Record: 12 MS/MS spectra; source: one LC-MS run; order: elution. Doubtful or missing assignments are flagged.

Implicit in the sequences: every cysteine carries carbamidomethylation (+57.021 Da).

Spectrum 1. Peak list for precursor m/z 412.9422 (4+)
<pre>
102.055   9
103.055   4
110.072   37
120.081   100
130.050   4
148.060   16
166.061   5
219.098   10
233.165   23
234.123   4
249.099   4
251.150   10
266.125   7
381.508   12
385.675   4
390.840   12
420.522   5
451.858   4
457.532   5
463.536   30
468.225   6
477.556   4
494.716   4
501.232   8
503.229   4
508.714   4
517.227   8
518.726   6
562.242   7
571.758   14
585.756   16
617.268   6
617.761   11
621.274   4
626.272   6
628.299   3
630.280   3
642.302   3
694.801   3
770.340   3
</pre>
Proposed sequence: FLHQSHEEREHAE, near certain
Calculated mass: 1647.7390 Da
Share of listed intensity explained: 71%
Neutral mass: 1647.740 Da
Cleavage: one end was not made by the enzyme
Interpreted peaks: 102.055 = immonium E, 110.072 = immonium H, 120.081 = immonium F, 130.050 = y1-H2O, 148.060 = y1, 219.098 = y2, 233.165 = a2, 251.150 = LH internal, 266.125 = HQ internal, 385.675 = y6^2, 463.536 = y11^3, 477.556 = b11^3, 501.232 = b12^3, 518.726 = y8^2, 562.242 = y9^2, 617.268 = y10-H2O^2, 617.761 = y10-NH3^2, 626.272 = y10^2, 694.801 = y11^2, 770.340 = y6

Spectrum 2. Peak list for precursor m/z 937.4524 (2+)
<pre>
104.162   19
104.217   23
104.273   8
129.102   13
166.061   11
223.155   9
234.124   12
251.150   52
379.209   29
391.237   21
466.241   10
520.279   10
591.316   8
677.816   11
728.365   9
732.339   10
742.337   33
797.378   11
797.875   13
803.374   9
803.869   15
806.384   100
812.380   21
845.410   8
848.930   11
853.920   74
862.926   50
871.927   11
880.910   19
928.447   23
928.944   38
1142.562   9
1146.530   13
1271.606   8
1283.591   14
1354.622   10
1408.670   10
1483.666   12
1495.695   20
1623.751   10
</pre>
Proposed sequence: LHQSHEEREHAEKLM, near certain
Calculated mass: 1872.8901 Da
Share of listed intensity explained: 84%
Neutral mass: 1872.890 Da
Cleavage: one end was not made by the enzyme
Interpreted peaks: 223.155 = a2, 251.150 = b2, 379.209 = b3, 391.237 = y3, 466.241 = b4, 520.279 = y4, 591.316 = y5, 677.816 = b11^2, 732.339 = b6, 742.337 = b12^2, 797.378 = b13-H2O^2, 797.875 = b13-NH3^2, 803.374 = y13-H2O^2, 803.869 = y13-NH3^2, 806.384 = b13^2, 812.380 = y13^2, 853.920 = b14-H2O^2, 862.926 = b14^2, 880.910 = y14^2, 928.447 = precursor-H2O^2, 928.944 = precursor-NH3^2, 1142.562 = y9, 1146.530 = b9, 1271.606 = y10, 1283.591 = b10, 1354.622 = b11, 1408.670 = y11, 1483.666 = b12, 1495.695 = y12, 1623.751 = y13

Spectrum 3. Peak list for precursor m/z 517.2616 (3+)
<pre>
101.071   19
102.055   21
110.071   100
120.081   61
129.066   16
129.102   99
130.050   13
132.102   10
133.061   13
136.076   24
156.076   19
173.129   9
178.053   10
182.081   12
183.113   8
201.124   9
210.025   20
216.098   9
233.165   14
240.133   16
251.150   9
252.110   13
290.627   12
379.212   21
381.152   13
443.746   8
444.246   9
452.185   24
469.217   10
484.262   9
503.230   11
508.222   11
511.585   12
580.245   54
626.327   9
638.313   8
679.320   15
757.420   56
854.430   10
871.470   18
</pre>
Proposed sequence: HNEAQVNPERKN[+0.9840]L, likely; or HNEAQVNPER[+0.9840]KNL, long shot
These differ only in where the modification sits.
Neutral mass: 1548.763 Da
Interpreted peaks (first sequence): 101.071 = immonium Q, 102.055 = immonium E, 110.071 = immonium H, 132.102 = y1, 252.110 = b2, 290.627 = b5^2, 379.212 = y6^2, 381.152 = b3, 452.185 = b4, 511.585 = precursor-NH3^3, 580.245 = b5, 626.327 = PERKN[+0.9840] internal, 679.320 = b6, 757.420 = y6, 854.430 = y7-NH3, 871.470 = y7

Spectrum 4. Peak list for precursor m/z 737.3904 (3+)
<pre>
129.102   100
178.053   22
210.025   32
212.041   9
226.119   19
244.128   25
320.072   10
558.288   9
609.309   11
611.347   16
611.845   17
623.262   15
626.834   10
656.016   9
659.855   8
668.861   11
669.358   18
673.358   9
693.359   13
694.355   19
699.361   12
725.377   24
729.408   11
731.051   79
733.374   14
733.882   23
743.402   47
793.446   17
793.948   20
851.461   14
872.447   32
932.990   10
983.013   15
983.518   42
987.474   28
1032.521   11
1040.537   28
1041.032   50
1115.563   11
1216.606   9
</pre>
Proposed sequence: KDTYN[+0.9840]KLKTKDEPQRETL with an M+2 precursor, very likely
Calculated mass: 2207.1434 Da
Share of listed intensity explained: 64%
Neutral mass: 2209.149 Da (M+2 peak)
Interpreted peaks: 226.119 = b2-H2O, 244.128 = b2, 558.288 = y9^2, 611.347 = b10^2, 611.845 = b10^2 isotope, 623.262 = b5, 659.855 = b11-H2O^2, 668.861 = b11^2, 669.358 = b11^2 isotope, 729.408 = y12^2, 731.051 = precursor-NH3^3, 733.374 = b12^2, 733.882 = b12^2 isotope, 743.402 = y6, 793.446 = y13^2, 793.948 = y13^2 isotope, 872.447 = y7, 983.013 = y16^2, 983.518 = y16^2 isotope, 987.474 = y8, 1040.537 = y17^2, 1041.032 = y17^2 isotope, 1115.563 = y9, 1216.606 = y10

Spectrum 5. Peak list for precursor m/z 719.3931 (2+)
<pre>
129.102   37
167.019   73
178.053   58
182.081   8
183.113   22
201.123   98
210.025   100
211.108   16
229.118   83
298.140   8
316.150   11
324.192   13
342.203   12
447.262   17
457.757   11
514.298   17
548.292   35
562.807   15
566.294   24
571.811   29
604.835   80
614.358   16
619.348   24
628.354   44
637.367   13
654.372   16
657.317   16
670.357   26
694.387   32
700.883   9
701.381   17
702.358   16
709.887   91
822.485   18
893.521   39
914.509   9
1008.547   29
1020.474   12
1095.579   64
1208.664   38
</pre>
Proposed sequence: EVLSDAKKRDIY with an M+1 precursor, near certain
Calculated mass: 1435.7671 Da
Share of listed intensity explained: 66%
Neutral mass: 1436.772 Da (M+1 peak)
Interpreted peaks: 182.081 = y1, 201.123 = a2, 211.108 = b2-H2O, 229.118 = b2, 298.140 = LSD-H2O internal, 316.150 = LSD internal, 324.192 = b3-H2O, 342.203 = b3, 447.262 = y7^2, 514.298 = b9^2, 548.292 = y9^2, 562.807 = b10-H2O^2, 566.294 = y4, 571.811 = b10^2, 604.835 = y10^2, 619.348 = b11-H2O^2, 628.354 = b11^2, 654.372 = y11^2, 694.387 = y5, 709.887 = precursor-H2O^2, 822.485 = y6, 893.521 = y7, 1008.547 = y8, 1095.579 = y9, 1208.664 = y10

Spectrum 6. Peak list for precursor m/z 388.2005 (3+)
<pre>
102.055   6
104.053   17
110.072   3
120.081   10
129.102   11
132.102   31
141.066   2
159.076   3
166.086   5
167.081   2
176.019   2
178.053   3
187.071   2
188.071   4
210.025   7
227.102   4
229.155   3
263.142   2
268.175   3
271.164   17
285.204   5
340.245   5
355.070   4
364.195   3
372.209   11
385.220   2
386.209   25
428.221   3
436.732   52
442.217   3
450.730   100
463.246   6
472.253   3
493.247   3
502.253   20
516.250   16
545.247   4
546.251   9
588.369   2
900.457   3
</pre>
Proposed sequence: RLRDTEEML, near certain
Calculated mass: 1161.5812 Da
Share of listed intensity explained: 53%
Neutral mass: 1161.580 Da
Cleavage: one end was not made by the enzyme
Interpreted peaks: 102.055 = immonium E, 104.053 = immonium M, 132.102 = y1, 263.142 = y2, 271.164 = b4^2, 385.220 = LRD internal, 386.209 = b6^2, 442.217 = b7-NH3^2, 450.730 = b7^2, 516.250 = b8^2, 900.457 = b7

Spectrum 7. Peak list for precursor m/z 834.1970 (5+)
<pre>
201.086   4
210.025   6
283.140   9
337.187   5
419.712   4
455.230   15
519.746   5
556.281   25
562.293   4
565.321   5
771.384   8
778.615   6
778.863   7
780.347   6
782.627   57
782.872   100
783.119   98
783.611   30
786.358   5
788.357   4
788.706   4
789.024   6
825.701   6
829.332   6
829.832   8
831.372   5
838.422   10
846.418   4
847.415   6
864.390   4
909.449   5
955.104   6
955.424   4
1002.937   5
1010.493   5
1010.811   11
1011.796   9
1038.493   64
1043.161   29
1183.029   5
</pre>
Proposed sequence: RAQEAPGQAEPPAAAEVQGAGN[+0.9840]ENEPREADKSHPEQREL with an M+2 precursor, long shot; or RAQEAPGQAEPPAAAEVQGAGNEN[+0.9840]EPREADKSHPEQREL with an M+2 precursor, long shot; or RAQEAPGQAEPPAAAEVQ[+0.9840]GAGNENEPREADKSHPEQREL with an M+2 precursor, long shot
Neutral mass: 4165.949 Da (M+2 peak)
Interpreted peaks (first sequence): 283.140 = PGQ internal, 337.187 = PPAA internal, 419.712 = b8^2, 455.230 = b9^2, 519.746 = b10^2, 556.281 = b5, 562.293 = y9^2, 778.863 = b16-H2O^2, 788.706 = y21^3, 831.372 = y22^3, 838.422 = b8, 846.418 = y14^2, 909.449 = b9, 1010.493 = a10, 1010.811 = y28^3, 1038.493 = b10, 1043.161 = y29^3

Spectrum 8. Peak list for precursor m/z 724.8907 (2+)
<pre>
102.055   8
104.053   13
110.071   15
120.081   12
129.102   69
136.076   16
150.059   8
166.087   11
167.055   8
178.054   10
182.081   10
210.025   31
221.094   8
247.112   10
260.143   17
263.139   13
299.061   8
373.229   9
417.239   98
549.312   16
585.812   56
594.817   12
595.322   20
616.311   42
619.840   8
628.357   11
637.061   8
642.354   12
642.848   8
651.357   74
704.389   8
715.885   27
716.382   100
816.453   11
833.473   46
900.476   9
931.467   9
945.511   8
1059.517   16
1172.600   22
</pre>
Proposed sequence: MKLQN[+0.9840]QRGGRIF, near certain
Calculated mass: 1447.7718 Da
Share of listed intensity explained: 61%
Neutral mass: 1447.767 Da
Interpreted peaks: 104.053 = immonium M, 120.081 = immonium F, 166.087 = y1, 260.143 = b2, 373.229 = b3, 417.239 = y7^2, 549.312 = y5, 585.812 = b10^2, 595.322 = y10^2, 616.311 = b5, 642.354 = b11^2, 715.885 = precursor-H2O^2, 716.382 = precursor-NH3^2, 816.453 = y7-NH3, 833.473 = y7, 900.476 = b7, 931.467 = y8-NH3, 1059.517 = y9-NH3, 1172.600 = y10-NH3

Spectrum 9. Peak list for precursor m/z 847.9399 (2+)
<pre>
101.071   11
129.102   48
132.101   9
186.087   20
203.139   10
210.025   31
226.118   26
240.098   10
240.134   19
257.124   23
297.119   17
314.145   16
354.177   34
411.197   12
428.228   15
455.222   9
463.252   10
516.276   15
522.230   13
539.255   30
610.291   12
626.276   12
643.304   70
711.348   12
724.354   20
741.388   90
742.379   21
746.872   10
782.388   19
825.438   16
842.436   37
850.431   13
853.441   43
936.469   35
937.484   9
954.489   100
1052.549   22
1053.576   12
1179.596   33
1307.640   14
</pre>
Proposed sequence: KEQ[+0.9840]GQAPITPQQGQAL, toss-up; or KEQGQ[+0.9840]APITPQQGQAL, long shot
These differ only in where the modification sits.
Neutral mass: 1693.865 Da
Interpreted peaks (first sequence): 101.071 = immonium Q, 132.101 = y1, 186.087 = GQ internal, 203.139 = y2, 226.118 = PQ internal, 240.134 = b2-H2O, 257.124 = QQ internal, 314.145 = QQG internal, 354.177 = PQQ internal, 411.197 = PQQG internal, 455.222 = TPQQ internal, 516.276 = y5, 539.255 = PQQGQ internal, 610.291 = PQQGQA internal, 626.276 = b6-NH3, 643.304 = b6, 724.354 = y7-NH3, 741.388 = y7, 746.872 = b14^2, 782.388 = b15^2, 842.436 = y8, 853.441 = b8, 936.469 = b9-H2O, 954.489 = b9, 1179.596 = b11

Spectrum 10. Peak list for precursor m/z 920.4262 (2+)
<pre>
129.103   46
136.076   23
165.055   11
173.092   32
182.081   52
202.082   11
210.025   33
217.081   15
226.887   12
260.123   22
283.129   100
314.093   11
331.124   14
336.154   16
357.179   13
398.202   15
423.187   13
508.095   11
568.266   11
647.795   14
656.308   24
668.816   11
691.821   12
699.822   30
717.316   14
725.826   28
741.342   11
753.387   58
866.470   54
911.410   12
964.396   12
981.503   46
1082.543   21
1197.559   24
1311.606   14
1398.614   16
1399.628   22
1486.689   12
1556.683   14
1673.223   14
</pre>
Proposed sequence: KGPDQNILDTDNSSATY with an M+1 precursor, near certain
Calculated mass: 1837.8330 Da
Share of listed intensity explained: 69%
Neutral mass: 1838.838 Da (M+1 peak)
Interpreted peaks: 136.076 = immonium Y, 173.092 = AT internal, 182.081 = y1, 202.082 = NS internal, 217.081 = DT internal, 260.123 = SAT internal, 283.129 = y2, 331.124 = TDN internal, 336.154 = y3-H2O, 398.202 = b4, 423.187 = y4-H2O, 568.266 = PDQNI internal, 647.795 = b12-NH3^2, 656.308 = b12^2, 699.822 = b13^2, 753.387 = b7, 866.470 = b8, 911.410 = precursor-NH3^2, 981.503 = b9, 1082.543 = b10, 1197.559 = b11, 1311.606 = b12, 1556.683 = y14

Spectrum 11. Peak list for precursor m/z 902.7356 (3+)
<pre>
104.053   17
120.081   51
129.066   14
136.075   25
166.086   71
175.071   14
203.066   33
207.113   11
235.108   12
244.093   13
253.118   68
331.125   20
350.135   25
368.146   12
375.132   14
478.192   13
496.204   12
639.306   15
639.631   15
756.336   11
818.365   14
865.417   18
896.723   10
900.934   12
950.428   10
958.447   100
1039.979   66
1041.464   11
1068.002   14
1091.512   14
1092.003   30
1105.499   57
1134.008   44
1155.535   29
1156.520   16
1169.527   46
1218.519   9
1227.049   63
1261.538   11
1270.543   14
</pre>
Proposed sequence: VSSEERKERWEQGQADYMGADSF with an M+1 precursor, very likely
Calculated mass: 2704.1824 Da
Share of listed intensity explained: 80%
Neutral mass: 2705.185 Da (M+1 peak)
Interpreted peaks: 104.053 = immonium M, 120.081 = immonium F, 129.066 = GA internal, 136.075 = immonium Y, 166.086 = y1, 175.071 = SS internal, 203.066 = DS internal, 235.108 = y2-H2O, 244.093 = GAD internal, 253.118 = y2, 331.125 = GADS internal, 350.135 = y3-H2O, 368.146 = y3, 375.132 = MGAD internal, 478.192 = y5-H2O, 496.204 = y5, 865.417 = b14^2, 896.723 = precursor-NH3^3, 900.934 = b15^2, 958.447 = b16^2, 1039.979 = b17^2, 1105.499 = b18^2, 1134.008 = b19^2, 1169.527 = b20^2, 1218.519 = b21-NH3^2, 1227.049 = b21^2

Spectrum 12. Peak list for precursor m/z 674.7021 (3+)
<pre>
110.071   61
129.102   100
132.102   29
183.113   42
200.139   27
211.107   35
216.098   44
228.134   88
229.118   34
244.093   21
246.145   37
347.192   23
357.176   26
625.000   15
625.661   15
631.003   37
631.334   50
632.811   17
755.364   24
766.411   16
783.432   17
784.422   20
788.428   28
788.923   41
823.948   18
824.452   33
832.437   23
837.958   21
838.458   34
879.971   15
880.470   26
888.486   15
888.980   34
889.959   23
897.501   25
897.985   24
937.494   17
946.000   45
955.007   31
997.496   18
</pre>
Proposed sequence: LNEQ[+0.9840]VKAIKELGDHVTNL, very likely
Calculated mass: 2021.0793 Da
Share of listed intensity explained: 66%
Neutral mass: 2021.084 Da
Interpreted peaks: 110.071 = immonium H, 132.102 = y1, 200.139 = a2, 211.107 = b2-NH3, 216.098 = TN internal, 228.134 = b2, 229.118 = y2-NH3, 244.093 = NE internal, 246.145 = y2, 347.192 = y3, 357.176 = b3, 755.364 = y7, 766.411 = b7-H2O, 784.422 = b7, 788.923 = b14^2, 824.452 = y15-H2O^2, 838.458 = b15^2, 879.971 = b16-H2O^2, 880.470 = b8-NH3, 888.980 = b16^2, 897.501 = b8, 897.985 = y16^2, 937.494 = b17-NH3^2, 946.000 = b17^2, 955.007 = y17^2, 997.496 = y9

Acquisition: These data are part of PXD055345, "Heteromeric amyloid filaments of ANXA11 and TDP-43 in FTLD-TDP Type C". Sample organism: Homo sapiens. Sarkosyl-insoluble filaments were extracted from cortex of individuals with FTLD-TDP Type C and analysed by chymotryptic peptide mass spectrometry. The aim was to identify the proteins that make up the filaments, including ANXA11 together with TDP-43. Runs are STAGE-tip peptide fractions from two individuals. Sample conditions: material: prefrontal cortex, sarkosyl-insoluble filament extract; clinical group: FTLD-TDP type C; extract: sarkosyl-insoluble, chymotrypsin digest; fraction: 1. Cleaved with chymotrypsin. Fragmentation by HCD; spectra measured on Q Exactive Plus.